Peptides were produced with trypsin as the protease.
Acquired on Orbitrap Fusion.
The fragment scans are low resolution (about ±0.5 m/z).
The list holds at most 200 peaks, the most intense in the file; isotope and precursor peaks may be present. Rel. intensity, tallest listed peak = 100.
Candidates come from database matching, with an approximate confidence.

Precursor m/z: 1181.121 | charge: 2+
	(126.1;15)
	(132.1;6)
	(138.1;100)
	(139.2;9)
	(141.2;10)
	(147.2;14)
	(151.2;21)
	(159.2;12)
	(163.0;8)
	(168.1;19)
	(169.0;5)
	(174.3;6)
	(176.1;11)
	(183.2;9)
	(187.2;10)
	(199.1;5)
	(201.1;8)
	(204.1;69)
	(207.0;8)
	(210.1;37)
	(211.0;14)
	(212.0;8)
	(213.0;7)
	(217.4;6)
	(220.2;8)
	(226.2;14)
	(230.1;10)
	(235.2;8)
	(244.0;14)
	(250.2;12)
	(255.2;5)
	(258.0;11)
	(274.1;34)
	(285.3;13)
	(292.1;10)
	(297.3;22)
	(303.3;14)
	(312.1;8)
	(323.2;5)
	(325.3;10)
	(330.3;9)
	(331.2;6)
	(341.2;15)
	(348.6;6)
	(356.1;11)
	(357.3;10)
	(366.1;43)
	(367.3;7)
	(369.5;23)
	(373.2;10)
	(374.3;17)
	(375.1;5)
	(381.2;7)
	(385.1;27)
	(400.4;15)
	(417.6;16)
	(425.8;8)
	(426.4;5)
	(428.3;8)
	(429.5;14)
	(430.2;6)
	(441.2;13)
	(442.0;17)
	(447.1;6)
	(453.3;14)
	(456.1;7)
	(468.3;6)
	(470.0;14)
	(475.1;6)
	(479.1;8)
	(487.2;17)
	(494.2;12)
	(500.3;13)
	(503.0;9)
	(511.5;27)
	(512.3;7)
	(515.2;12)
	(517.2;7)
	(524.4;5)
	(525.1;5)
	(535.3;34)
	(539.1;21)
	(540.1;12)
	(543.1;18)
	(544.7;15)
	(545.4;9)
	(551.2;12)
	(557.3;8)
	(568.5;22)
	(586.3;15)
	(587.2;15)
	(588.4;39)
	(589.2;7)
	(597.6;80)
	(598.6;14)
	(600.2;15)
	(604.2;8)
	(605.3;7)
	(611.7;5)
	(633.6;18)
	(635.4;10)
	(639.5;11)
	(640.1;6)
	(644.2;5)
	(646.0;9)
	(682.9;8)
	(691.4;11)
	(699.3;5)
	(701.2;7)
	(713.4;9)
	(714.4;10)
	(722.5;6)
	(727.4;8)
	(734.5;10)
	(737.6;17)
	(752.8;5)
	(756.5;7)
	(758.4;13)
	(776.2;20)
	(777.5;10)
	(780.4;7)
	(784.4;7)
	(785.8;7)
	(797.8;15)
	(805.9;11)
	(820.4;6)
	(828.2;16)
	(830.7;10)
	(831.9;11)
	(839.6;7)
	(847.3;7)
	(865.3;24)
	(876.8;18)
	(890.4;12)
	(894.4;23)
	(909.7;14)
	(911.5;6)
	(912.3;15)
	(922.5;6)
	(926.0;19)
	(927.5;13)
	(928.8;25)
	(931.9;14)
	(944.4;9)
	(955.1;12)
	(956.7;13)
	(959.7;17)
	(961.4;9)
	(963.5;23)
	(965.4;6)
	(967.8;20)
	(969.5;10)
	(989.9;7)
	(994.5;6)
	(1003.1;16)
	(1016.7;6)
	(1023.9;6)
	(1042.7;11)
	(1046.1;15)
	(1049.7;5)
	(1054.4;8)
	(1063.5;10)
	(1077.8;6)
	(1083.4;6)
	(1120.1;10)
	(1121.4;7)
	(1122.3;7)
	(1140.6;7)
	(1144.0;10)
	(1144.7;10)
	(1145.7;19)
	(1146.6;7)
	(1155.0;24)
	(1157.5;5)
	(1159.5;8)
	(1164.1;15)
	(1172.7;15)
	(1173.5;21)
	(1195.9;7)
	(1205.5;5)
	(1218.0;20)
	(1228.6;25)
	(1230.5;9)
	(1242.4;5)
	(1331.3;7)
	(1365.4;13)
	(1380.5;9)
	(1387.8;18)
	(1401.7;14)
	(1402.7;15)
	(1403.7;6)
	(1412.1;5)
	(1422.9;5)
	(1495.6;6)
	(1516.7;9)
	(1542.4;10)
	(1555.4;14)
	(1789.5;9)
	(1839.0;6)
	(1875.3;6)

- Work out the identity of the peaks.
  147.2 = y1, 226.2 = y2-H2O, 244.0 = y2, 297.3 = y3-H2O, 356.1 = b4-H2O, 374.3 = b4, 487.2 = b5, 500.3 = y5, 557.3 = b6-NH3, 597.6 = y6, 598.6 = y6 13C, 644.2 = b7-NH3, 847.3 = b8, 963.5 = y9-H2O, 994.5 = y17^2, 1144.7 = y10, 1145.7 = y20^2, 1380.5 = b12, 1401.7 = y12, 1402.7 = y12 13C

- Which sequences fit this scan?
  - ASQSISSWLAWYQQKPGKAPK (confidence 0.99)

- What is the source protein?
  Immunoglobulin kappa variable 1-5 (IGKV1-5, P01602), residues 47 to 67.

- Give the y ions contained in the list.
  y1, y2, y5, y6, y10, y12, y17 and y20.

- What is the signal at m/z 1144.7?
  Assignment for m/z 1144.7: y10, i.e. the last 10 residues (YQQKPGKAPK), charge 1+.